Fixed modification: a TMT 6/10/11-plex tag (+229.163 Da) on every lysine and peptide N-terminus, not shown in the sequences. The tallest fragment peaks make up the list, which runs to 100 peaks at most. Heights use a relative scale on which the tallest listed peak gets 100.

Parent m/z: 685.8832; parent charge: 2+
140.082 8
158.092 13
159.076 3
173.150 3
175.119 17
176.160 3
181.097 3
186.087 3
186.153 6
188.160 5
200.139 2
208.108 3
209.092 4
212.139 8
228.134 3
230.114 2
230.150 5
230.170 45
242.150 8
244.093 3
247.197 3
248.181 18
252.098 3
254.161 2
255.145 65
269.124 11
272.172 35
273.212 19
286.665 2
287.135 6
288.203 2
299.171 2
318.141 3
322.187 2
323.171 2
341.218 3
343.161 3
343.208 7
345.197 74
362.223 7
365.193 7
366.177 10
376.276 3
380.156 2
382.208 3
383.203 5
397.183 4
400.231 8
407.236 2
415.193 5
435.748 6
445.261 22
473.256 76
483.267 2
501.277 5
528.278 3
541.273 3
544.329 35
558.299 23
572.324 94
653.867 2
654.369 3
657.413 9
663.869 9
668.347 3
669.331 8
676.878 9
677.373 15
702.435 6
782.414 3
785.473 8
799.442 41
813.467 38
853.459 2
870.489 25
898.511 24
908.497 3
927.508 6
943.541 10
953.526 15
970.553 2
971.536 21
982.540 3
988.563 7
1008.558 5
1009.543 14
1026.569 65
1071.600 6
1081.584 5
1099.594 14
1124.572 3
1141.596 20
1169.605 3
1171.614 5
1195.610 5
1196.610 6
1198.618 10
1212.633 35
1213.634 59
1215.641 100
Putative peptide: DQVLQGTQPR (confidence 99%)
Modifications: only the fixed ones
Elemental formula: C55[13C]4H100N17[15N]O19
Monoisotopic mass: 1369.7517 Da
Mass error: +0.1 ppm
Backbone bonds with an ion: 8 of 9
Protein's organism: Drosophila melanogaster
Measured neutral mass: 1369.752 Da
Residues the ladder does not order: L4-Q5
Matched peaks: b3 572.32, b2 473.26, b1 345.20, y2-17 255.15, y9 1026.57, intact tag 230.17, y7 799.44, b5 813.47, a3 544.33, y2 272.17, b6 870.49, y8 898.51, y5 558.30, a2 445.26, b7 971.54, y1 175.12, precursor-17^2 677.37, b7-18 953.53, y9-17 1009.54, b8 1099.59, y1-17 158.09, int(QGT-18) 269.12, a7 943.54, precursor-18^2 676.88, y6-17 669.33, a5 785.47, int(LQ) 242.15, y3 400.23, a8 1071.60, int(QGT) 287.14, y9-18 1008.56, y4 501.28, int(QGTQ) 415.19, b8-18 1081.58, y3-17 383.20, int(QG) 186.09, int(QVL) 341.22, y5-17 541.27, int(QV) 228.13, y6-18 668.35, y7-17 782.41, int(GT) 159.08, int(LQG) 299.17, b6-17 853.46, int(TQ) 230.11, int(QV-28) 200.14, y4-18 483.27, y2-18 254.16

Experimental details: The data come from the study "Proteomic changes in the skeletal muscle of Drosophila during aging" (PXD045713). Biological source: Drosophila melanogaster. Proteins were proteolysed with trypsin. Mass spectrometer: Orbitrap Fusion. Fragmentation method: HCD.